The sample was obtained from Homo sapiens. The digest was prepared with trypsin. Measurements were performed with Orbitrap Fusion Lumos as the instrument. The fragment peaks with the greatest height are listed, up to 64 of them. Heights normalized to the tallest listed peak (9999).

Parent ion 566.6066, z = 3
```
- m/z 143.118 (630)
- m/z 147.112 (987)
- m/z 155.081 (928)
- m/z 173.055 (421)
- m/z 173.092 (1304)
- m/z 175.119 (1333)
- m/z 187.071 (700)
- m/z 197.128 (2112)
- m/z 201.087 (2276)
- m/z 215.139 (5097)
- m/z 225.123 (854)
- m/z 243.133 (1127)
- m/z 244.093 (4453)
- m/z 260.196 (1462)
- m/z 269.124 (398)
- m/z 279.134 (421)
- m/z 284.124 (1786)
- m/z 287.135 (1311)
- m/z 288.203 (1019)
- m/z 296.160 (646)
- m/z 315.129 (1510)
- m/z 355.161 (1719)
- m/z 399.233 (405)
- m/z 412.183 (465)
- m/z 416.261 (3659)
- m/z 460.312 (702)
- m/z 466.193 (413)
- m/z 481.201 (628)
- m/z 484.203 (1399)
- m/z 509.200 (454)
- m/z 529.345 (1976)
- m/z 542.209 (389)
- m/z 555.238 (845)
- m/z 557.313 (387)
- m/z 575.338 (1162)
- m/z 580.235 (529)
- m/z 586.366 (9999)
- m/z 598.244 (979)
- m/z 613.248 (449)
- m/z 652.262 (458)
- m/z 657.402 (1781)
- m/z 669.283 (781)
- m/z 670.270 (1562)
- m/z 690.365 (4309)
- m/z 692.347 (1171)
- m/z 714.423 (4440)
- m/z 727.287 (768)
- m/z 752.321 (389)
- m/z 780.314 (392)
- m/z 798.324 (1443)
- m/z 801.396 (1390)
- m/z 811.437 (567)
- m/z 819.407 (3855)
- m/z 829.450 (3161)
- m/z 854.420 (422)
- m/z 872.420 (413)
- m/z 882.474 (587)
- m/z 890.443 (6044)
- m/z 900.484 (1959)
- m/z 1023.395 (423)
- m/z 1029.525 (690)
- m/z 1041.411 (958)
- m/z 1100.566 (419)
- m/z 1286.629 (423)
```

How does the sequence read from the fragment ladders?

Precursor at m/z 566.6066 and 3+, hence neutral mass 1696.798 Da.

y series, C-terminal residue first, counted from water plus a proton (19.018):
y1 175.119: +156.101 = R
y2 288.203: +113.084 = L/I
y3 416.261: +128.058 = Q
y4 529.345: +113.084 = L/I
y5 586.366: +57.021 = G
y6 657.402: +71.036 = A
y7 714.423: +57.021 = G
y8 829.450: +115.027 = D
y9 900.484: +71.034 = A
y10 1029.525: +129.041 = E
y11 1100.566: +71.041 = A
y(n) 1286.629: +186.063 = a gap that fits W, or A + D, or E + G (order open)
Going from the last y ion to the whole peptide (MH+): 411.18 = an unread stretch

b ladder, starting at 1.007 for a proton, read from the N-terminus:
b(n) 244.093: +243.086 = a gap that fits D + Q, or E + N, or G + W (order open)
b(n) 315.129: +71.036 = A
b(n) 412.183: +97.054 = P
b(n) 598.244: +186.061 = a gap that fits W, or A + D, or E + G (order open)
b(n) 669.283: +71.039 = A
b(n) 798.324: +129.041 = E
b(n) 1041.411: +243.087 = a gap that fits D + Q, or E + N, or G + W (order open)

Sequence with mass gaps: [243.086]AP[186.061]AEADGAGLQLR. Mass does not tell L from I, so L stands for either.

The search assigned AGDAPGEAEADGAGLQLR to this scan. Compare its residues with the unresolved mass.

243.086 = AGD (calculated 243.086)
186.061 = GE (calculated 186.064)
Its calculated mass is 1696.802 Da, and the precursor gives 1696.798.

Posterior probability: 99%
Fragment assignments: 175.119 [y1], 288.203 [y2], 416.261 [y3], 529.345 [y4], 586.366 [y5], 657.402 [y6], 714.423 [y7], 829.450 [y8], 900.484 [y9], 1029.525 [y10], 1100.566 [y11], 1286.629 [y13], 692.347 [y14(2+)], 244.093 [b3], 315.129 [b4], 412.183 [b5], 598.244 [b7], 669.283 [b8], 798.324 [b9], 1041.411 [b12], 399.233 [y3-NH3], 811.437 [y8-H2O], 882.474 [y9-H2O], 580.235 [b7-H2O], 780.314 [b9-H2O], 1023.395 [b12-H2O], 287.135 [a4], 155.081 [PG internal], 173.055 [GD internal], 173.092 [EA-CO internal], 187.071 [DA internal], 201.087 [EA internal], 284.124 [DAP internal], 355.161 [APGE internal], 484.203 [PGEAE internal], 555.238 [PGEAEA internal]
Looks chimeric with: ELAEDDSILK (2+, m/z 566.79): 147.112 [y1], 243.133 [b2], 260.196 [y2], 460.312 [y4], 575.338 [y5], 690.365 [y6], 819.407 [y7], 890.443 [y8]